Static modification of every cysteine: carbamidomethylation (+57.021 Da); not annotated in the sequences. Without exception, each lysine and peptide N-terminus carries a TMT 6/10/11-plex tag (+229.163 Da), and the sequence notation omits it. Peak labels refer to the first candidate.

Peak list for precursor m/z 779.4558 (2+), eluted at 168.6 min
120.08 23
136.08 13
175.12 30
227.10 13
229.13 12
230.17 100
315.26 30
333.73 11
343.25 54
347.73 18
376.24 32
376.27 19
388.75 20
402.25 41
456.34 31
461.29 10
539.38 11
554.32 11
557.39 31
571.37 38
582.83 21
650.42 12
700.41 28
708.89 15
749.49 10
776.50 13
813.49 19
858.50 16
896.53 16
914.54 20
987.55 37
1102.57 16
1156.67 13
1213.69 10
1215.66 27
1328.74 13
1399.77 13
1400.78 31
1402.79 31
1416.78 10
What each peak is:
175.12	y1
402.25	y4
858.50	y8
987.55	y9
1102.57	y10
1215.66	y11
343.25	b1
456.34	b2
571.37	b3
700.41	b4
813.49	b5
914.54	b6
1156.67	b8
1213.69	b9
229.13	y2-NH3
896.53	b6-H2O
315.26	a1
230.17	intact tag
Match: LLDELTLEGVAR, probability 99%
Mods: only the fixed ones; Molecular formula: C66[13C]4H121N16[15N]O22; Monoisotopic mass: 1556.8977 Da; Cleavages seen: 9 of 11; Species: Homo sapiens; Observed mass: 1556.897 Da; Residues whose order the peaks leave open: L7-E8, V10-A11

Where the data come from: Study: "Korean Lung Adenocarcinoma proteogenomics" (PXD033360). The biological source of the sample is Homo sapiens. Experimental condition: material: lung tissue; clinical group: never-smoker lung adenocarcinoma without EGFR or ALK alteration; extract: tryptic peptides, high-pH reversed-phase fraction, global proteome; fraction: 16. Cleavage enzyme: trypsin. MS/MS on Q Exactive, fragmentation by HCD.